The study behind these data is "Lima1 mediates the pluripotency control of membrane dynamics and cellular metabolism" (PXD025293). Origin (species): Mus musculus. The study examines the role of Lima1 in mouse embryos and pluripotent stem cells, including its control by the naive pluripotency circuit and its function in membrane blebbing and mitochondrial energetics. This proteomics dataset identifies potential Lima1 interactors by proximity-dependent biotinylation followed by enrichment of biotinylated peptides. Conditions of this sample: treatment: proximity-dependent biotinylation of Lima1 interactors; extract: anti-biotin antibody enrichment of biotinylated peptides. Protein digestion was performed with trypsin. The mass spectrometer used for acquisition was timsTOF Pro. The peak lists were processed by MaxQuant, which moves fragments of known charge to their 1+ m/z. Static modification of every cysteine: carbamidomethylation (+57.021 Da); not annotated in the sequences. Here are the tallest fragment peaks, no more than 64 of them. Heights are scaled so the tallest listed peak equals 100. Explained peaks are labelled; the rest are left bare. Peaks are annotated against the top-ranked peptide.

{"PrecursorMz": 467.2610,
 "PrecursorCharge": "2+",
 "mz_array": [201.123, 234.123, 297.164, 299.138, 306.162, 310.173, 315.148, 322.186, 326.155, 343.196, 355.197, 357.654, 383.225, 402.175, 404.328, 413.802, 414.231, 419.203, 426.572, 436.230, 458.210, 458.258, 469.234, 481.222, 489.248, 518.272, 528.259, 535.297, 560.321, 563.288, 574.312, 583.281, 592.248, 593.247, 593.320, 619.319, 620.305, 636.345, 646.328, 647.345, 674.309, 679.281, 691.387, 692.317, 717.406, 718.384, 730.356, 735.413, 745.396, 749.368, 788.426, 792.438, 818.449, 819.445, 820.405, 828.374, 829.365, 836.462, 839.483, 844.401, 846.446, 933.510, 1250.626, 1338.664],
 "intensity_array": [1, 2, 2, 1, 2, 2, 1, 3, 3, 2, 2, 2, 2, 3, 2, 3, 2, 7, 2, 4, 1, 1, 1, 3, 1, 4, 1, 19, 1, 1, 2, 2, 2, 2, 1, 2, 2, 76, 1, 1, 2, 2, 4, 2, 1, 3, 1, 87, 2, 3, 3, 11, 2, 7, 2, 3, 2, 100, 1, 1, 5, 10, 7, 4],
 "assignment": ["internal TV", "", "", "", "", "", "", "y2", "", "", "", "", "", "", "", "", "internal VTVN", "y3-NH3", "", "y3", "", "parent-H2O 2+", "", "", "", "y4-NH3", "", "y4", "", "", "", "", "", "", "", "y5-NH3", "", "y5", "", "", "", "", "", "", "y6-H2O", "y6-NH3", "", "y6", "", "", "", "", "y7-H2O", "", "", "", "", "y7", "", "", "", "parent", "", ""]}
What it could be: {"PTVTVNFR": "99%"}
Mods: none
Molecular formula: C42H68N12O12
Share of listed intensity explained: 74%
Cleavages seen: 6 of 7
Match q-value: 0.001
Source protein: Eukaryotic translation initiation factor 4 gamma 1 (Eif4g1, Q6NZJ6)
Position in protein: 837-844
Organism: Mus musculus
Neutral mass: 932.507 Da